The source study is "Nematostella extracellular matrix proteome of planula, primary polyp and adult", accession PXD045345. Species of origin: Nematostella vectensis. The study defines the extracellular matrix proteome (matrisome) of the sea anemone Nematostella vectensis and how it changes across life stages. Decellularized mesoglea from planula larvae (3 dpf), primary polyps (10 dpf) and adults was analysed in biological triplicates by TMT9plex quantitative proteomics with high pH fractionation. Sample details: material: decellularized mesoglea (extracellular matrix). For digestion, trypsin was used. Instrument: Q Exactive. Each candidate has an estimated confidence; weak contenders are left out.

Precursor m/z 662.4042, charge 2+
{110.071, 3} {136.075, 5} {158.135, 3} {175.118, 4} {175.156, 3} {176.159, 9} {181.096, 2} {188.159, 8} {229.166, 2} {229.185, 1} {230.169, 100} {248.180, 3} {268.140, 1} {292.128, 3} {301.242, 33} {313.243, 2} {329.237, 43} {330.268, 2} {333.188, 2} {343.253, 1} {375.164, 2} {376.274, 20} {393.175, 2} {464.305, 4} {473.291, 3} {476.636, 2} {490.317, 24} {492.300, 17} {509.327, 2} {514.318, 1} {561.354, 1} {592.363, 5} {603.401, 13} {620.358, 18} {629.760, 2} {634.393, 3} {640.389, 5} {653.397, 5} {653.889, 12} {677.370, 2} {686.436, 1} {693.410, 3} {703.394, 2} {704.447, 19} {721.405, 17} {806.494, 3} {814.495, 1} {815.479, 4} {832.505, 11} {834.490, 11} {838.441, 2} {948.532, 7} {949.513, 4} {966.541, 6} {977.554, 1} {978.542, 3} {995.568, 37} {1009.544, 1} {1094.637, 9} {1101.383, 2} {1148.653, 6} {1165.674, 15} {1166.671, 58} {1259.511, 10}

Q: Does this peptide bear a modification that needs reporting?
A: Yes, it has a TMT 6/10/11-plex tag on the N-terminus and a TMT 6/10/11-plex tag on K7.

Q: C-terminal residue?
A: That is lysine (K).

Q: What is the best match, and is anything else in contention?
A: (tmt)-VYQTINK(tmt)
Est. probability: 99%

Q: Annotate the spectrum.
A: 230.169 (cleaved tag) | 329.237 (b1) | 995.568 (y6) | 301.242 (a1) | 490.317 (y2) | 376.274 (y1) | 704.447 (y4) | 620.358 (b3) | 721.405 (b4) | 492.300 (b2) | 603.401 (y3) | 653.889 (parent-NH3++) | 832.505 (y5) | 834.490 (b5) | 948.532 (b6) | 653.397 (parent-H2O++) | 592.363 (a3) | 136.075 (Y immonium) | 464.305 (a2) | 815.479 (y5-NH3) | 693.410 (a4) | 292.128 (internal-YQ) | 473.291 (y2-NH3) | 806.494 (a5) | 978.542 (y6-NH3) | 703.394 (b4-H2O) | 375.164 (internal-YQT-H2O) | 393.175 (internal-YQT) | 814.495 (y5-H2O) | 977.554 (y6-H2O) | 686.436 (y4-H2O)

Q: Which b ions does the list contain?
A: b1, b2, b3, b4, b5 and b6.

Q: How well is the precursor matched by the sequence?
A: The theoretical m/z is 662.4055, which gives an error of -1.9 ppm.